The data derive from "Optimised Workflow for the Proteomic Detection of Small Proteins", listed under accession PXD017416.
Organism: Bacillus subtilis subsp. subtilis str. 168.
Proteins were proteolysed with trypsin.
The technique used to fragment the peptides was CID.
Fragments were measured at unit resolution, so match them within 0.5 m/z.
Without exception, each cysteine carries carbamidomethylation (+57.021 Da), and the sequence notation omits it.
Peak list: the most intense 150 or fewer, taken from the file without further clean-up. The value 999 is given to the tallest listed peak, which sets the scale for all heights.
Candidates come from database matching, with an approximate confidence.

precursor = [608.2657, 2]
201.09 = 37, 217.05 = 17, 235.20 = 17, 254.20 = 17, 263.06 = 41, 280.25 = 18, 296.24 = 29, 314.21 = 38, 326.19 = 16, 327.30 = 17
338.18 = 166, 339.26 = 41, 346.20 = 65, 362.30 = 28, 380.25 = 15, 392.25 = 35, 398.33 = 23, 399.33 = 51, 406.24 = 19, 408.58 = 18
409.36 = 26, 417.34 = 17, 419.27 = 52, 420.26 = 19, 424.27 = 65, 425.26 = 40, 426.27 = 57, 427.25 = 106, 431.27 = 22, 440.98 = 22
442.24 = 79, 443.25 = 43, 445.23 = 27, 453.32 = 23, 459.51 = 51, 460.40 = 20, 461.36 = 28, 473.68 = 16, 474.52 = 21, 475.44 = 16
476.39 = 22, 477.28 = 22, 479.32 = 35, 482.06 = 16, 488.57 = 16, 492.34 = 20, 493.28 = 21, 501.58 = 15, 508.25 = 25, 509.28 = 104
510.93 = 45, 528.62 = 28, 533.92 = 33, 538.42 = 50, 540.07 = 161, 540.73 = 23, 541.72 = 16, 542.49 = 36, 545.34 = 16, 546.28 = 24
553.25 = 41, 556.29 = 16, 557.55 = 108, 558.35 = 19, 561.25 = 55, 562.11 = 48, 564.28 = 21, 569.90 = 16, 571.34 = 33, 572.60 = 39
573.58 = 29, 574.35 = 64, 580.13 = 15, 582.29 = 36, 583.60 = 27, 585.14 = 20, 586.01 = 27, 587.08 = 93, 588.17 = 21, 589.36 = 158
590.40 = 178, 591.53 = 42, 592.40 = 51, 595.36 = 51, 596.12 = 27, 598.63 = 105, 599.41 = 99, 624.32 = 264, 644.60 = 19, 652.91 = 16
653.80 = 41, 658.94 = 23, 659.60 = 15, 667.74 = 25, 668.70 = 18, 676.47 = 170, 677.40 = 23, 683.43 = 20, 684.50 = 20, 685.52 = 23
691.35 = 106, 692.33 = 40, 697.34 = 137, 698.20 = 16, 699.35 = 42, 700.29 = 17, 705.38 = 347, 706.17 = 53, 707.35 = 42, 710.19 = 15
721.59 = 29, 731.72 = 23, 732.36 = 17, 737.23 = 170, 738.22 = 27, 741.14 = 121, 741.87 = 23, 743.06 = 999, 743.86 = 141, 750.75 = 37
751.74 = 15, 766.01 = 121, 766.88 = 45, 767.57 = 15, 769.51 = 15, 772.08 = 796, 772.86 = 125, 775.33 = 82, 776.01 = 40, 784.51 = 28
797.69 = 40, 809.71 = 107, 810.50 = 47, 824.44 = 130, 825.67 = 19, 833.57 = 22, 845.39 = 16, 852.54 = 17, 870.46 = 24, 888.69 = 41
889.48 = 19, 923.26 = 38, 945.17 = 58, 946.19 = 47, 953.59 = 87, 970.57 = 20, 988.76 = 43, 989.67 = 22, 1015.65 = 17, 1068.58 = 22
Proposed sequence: FDESIDYGNR
Estimated confidence: probable
PTMs: none | Elemental formula: C52H74N14O20 | Precursor error: -2.9 ppm | Intensity explained: 10% | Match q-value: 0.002 | From protein: Ribosome-binding factor A (rbfA, P32731) | Position in protein: 93-102 | Neutral mass: 1214.517 Da | Cleavage: one end was not made by the enzyme | Order taken from the database: S4-I5, G8-R10
Fragment ions:
624.32	y5
824.44	y7
509.28	y4
953.59	y8
346.20	y3
574.35	b5-H2O
592.40	b5
263.06	b2
392.25	b3
870.46	b7
1068.58	y9